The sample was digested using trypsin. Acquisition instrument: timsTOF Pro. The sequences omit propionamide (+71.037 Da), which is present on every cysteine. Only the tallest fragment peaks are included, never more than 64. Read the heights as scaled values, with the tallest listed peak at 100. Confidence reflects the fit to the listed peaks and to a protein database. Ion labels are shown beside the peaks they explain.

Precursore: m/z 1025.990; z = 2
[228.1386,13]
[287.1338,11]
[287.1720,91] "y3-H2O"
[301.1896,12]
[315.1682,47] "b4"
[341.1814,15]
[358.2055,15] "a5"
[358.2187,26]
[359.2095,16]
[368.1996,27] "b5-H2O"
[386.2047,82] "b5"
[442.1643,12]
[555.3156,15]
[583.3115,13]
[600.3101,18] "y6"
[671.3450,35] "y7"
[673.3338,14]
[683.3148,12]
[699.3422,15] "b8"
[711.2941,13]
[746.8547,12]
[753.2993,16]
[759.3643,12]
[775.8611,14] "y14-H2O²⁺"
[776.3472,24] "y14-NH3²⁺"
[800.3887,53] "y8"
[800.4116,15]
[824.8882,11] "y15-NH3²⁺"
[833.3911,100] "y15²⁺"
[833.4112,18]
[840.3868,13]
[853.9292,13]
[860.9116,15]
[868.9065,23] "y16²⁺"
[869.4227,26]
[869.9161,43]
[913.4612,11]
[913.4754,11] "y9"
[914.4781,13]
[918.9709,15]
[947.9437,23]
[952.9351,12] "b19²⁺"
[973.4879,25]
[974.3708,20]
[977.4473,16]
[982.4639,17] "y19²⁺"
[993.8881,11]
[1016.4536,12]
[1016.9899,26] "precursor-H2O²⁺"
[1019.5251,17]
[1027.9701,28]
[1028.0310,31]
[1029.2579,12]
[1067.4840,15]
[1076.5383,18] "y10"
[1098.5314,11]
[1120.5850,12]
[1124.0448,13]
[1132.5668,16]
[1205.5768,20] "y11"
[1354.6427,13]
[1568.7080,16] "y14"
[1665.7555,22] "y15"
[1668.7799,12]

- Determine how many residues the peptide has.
  The peptide has 20 residues.

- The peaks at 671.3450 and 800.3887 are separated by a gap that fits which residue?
  It works out to 129.0437, which fits glutamate (E) (residue mass 129.0426).

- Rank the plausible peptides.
  SAGVAPESFEYIEAHGTGTK - very high

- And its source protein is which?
  Fatty acid synthase (FASN, P49327), residues 279 to 298.

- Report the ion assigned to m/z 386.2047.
  That's b5 at m/z 386.2047, in other words the first 5 residues (SAGVA), charge 1+.

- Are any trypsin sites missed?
  Missed cleavages: none.

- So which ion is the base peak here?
  m/z 833.3911 corresponds to y15²⁺, i.e. the last 15 residues (PESFEYIEAHGTGTK), charge 2+.